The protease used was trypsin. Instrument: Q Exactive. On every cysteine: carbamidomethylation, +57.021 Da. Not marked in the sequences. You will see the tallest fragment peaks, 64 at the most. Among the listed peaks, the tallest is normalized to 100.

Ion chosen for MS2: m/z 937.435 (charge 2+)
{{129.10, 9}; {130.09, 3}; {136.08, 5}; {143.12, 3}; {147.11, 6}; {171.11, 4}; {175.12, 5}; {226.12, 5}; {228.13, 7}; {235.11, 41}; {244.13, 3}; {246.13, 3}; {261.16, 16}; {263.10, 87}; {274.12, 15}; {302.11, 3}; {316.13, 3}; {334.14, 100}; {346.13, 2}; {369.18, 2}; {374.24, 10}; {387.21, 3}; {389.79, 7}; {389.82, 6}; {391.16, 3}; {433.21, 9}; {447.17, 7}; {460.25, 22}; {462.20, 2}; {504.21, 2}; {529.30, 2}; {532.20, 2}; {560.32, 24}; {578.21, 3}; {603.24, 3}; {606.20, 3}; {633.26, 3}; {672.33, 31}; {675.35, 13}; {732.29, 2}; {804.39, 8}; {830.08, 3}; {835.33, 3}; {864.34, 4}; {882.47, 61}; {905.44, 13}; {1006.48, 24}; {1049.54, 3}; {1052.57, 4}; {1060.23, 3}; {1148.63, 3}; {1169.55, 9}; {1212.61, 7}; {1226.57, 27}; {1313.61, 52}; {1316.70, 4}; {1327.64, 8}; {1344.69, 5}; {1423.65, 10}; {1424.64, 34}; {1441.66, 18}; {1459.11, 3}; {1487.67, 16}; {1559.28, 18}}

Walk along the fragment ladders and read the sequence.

With a charge of 2+, the precursor at m/z 937.435 amounts to 1872.855 Da as a neutral molecule.

y ladder (C-terminus first), start = water + proton (19.018):
y1 147.11: +128.09 = K
y2 261.16: +114.05 = N
y3 374.24: +113.08 = L/I
y4 560.32: +186.08 = W
y5 675.35: +115.03 = D
y6 804.39: +129.04 = E
y7 905.44: +101.05 = T
y8 1006.48: +101.04 = T
y9 1169.55: +163.07 = Y
y10 1226.57: +57.02 = G
y11 1313.61: +87.04 = S
y12 1441.66: +128.05 = Q
The gap from the last y ion to the whole peptide (MH+) is 432.20, which corresponds to residues left unassigned

b series from the N-terminal end, starting value H+ (1.007):
b2 263.10: +262.09 = a mass that would fit D + F, or M + M
b3 334.14: +71.04 = A
b4 433.21: +99.07 = V

Putting the steps together: [262.09]AVQSGYTTEDWLNK. This is not a full sequence. Leu and Ile weigh the same, so both are written L.

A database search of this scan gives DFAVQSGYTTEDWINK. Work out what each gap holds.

- DF: calculated 262.095, observed 262.09
The peptide's calculated mass is 1872.853 Da.

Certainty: near certain, 99%
Matched peaks:
  129.10 y1-H2O
  130.09 y1-NH3
  136.08 immonium Y
  143.12 internal AV-CO
  147.11 y1
  171.11 internal AV
  228.13 internal VQ
  235.11 a2
  244.13 y2-NH3
  261.16 y2
  263.10 b2
  302.11 internal DW
  316.13 b3-H2O
  334.14 b3
  346.13 internal TED
  374.24 y3
  433.21 b4
  447.17 internal TTED
  532.20 internal TEDW
  560.32 y4
  675.35 y5
  804.39 y6
  905.44 y7
  1006.48 y8
  1169.55 y9
  1226.57 y10
  1313.61 y11
  1423.65 y12-H2O
  1424.64 y12-NH3
  1441.66 y12
Probable co-eluting peptide: ICICDCGLPIPDGVER/2 at m/z 937.44, with y1 175.12, b2 274.12, b3 387.21, y4 460.25, y6 672.33, y8 882.47, y10 1052.57, y11 1212.61, y12 1327.64, y13 1487.67